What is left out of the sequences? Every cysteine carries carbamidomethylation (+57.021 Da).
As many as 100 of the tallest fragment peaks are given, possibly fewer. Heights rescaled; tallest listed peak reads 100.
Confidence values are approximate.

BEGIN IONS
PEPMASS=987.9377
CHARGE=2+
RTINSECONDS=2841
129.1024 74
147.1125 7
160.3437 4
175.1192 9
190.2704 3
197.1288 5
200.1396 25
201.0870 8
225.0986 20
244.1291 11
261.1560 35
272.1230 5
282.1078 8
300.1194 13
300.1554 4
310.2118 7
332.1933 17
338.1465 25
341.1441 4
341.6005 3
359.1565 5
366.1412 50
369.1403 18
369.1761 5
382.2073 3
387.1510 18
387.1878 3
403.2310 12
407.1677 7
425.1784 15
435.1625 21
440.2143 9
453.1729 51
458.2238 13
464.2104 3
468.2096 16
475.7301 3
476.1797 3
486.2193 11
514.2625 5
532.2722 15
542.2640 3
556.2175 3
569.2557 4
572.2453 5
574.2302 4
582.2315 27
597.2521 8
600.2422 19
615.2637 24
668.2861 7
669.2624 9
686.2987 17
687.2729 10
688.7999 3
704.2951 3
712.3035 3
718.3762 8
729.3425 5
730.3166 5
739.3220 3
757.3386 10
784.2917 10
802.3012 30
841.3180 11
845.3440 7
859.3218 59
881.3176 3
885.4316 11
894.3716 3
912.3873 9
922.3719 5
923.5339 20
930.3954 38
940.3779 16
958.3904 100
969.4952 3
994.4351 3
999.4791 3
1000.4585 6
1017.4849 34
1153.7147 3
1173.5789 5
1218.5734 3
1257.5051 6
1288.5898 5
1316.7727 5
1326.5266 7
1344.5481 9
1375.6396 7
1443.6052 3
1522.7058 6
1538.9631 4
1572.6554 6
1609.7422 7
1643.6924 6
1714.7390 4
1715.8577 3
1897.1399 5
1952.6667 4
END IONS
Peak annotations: y2 (261.1560), y3 (332.1933), y4 (403.2310), y5 (532.2722), y7 (718.3762), y10 (1017.4849), y12 (1173.5789), y13 (1288.5898), y14 (1375.6396), y15 (1522.7058), y16 (1609.7422), b3 (366.1412), b4 (453.1729), b5 (600.2422), b6 (687.2729), b7 (802.3012), b8 (859.3218), b9 (958.3904), b12 (1257.5051), b13 (1344.5481), b14 (1443.6052), b15 (1572.6554), b16 (1643.6924), b17 (1714.7390), y2-NH3 (244.1291), y5-H2O (514.2625), y10-H2O (999.4791), y10-NH3 (1000.4585), b4-H2O (435.1625), b5-H2O (582.2315), b6-H2O (669.2624), b7-H2O (784.2917), b8-H2O (841.3180), b9-H2O (940.3779), b13-H2O (1326.5266), a2 (201.0870), a3 (338.1465), a4 (425.1784), a5 (572.2453), a9 (930.3954), internal-VP (197.1288), internal-AK (200.1396), internal-HS (225.0986), internal-DGV (272.1230), internal-PSD-H2O (282.1078), internal-PSD (300.1194), internal-VEA (300.1554), internal-SDGV (359.1565), internal-DGVP (369.1761), internal-PSDS (387.1510), internal-SVEA (387.1878), internal-PSDSV (486.2193), internal-PSDSVE (615.2637)
Candidate peptides:
- (ac)-ADHSFSDGVPSDSVEAAKN	99%
Formula: C82H123N23O34
Mass error: +0.3 ppm
Matched intensity: 71%
Protein match: Nucleosome assembly protein 1-like 4 (NAP1L4, Q99733)
Protein positions: 2-20
Protein's organism: Homo sapiens
Measured neutral mass: 1973.861 Da
Order taken from the database: A1-H3, P10-D12, K18-N19

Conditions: Taxon: Homo sapiens. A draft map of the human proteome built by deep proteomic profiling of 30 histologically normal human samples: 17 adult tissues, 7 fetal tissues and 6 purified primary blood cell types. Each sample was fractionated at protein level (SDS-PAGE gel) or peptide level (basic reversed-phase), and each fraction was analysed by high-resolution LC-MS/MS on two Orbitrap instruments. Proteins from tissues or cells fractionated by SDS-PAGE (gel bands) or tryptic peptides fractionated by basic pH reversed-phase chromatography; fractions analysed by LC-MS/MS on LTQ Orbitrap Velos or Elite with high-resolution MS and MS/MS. Which fragmentation method? HCD.